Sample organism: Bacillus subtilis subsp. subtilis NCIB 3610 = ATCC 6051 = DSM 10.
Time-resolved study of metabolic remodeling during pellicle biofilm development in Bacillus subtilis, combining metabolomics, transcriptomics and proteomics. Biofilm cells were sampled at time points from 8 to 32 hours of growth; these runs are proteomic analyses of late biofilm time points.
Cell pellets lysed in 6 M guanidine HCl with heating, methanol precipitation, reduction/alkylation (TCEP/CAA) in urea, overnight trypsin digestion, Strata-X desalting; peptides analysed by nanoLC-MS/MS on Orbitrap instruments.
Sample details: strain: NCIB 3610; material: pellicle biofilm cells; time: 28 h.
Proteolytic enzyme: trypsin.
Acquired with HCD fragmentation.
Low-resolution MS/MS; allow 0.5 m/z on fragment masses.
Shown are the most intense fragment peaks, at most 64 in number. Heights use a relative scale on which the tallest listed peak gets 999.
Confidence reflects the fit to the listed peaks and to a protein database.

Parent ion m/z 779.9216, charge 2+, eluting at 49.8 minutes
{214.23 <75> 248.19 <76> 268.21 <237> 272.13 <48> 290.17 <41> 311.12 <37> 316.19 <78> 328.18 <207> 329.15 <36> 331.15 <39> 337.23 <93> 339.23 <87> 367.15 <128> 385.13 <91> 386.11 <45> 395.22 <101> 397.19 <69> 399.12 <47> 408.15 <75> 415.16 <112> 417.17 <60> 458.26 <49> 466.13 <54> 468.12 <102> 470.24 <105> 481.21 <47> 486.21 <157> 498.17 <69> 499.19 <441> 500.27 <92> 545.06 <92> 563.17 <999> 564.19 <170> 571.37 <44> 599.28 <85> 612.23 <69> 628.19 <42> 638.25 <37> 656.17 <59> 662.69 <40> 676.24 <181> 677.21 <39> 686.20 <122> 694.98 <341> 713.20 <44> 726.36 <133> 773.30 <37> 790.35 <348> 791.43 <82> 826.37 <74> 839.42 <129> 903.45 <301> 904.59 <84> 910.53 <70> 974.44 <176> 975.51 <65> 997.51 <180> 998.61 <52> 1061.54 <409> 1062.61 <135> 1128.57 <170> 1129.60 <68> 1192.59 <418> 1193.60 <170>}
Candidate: GLPVMSAINLPAM[+15.9949]TK (0.99)
PTMs: oxidation on M13
Chemical formula: C68H119N17O20S2
Theoretical neutral mass: 1557.8259 Da
Precursor mass error: +1.8 ppm
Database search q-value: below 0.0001
From protein: D-3-phosphoglycerate dehydrogenase (serA, P35136)
Protein positions: 302-316
Organism: Bacillus subtilis
Order taken from the database: G1-L2, T14-K15
Peak annotations:
{214.23 <75>[?] 248.19 <76>[y2] 268.21 <237>[b3] 272.13 <48>[?] 290.17 <41>[?] 311.12 <37>[?] 316.19 <78>[?] 328.18 <207>[?] 329.15 <36>[?] 331.15 <39>[?] 337.23 <93>[?] 339.23 <87>[a4] 367.15 <128>[b4] 385.13 <91>[?] 386.11 <45>[?] 395.22 <101>[y3] 397.19 <69>[?] 399.12 <47>[?] 408.15 <75>[?] 415.16 <112>[?] 417.17 <60>[?] 458.26 <49>[?] 466.13 <54>[y4] 468.12 <102>[?] 470.24 <105>[a5] 481.21 <47>[b5-17] 486.21 <157>[?] 498.17 <69>[b5] 499.19 <441>[?] 500.27 <92>[?] 545.06 <92>[?] 563.17 <999>[y5] 564.19 <170>[y5 13C] 571.37 <44>[?] 599.28 <85>[?] 612.23 <69>[?] 628.19 <42>[?] 638.25 <37>[b7-18] 656.17 <59>[b7] 662.69 <40>[?] 676.24 <181>[y6] 677.21 <39>[y6 13C] 686.20 <122>[?] 694.98 <341>[y13^2+] 713.20 <44>[?] 726.36 <133>[?] 773.30 <37>[y7-17] 790.35 <348>[y7] 791.43 <82>[y7 13C] 826.37 <74>[?] 839.42 <129>[?] 903.45 <301>[y8] 904.59 <84>[y8 13C] 910.53 <70>[?] 974.44 <176>[y9] 975.51 <65>[y9 13C] 997.51 <180>[?] 998.61 <52>[?] 1061.54 <409>[y10] 1062.61 <135>[y10 13C] 1128.57 <170>[?] 1129.60 <68>[?] 1192.59 <418>[y11] 1193.60 <170>[y11 13C]}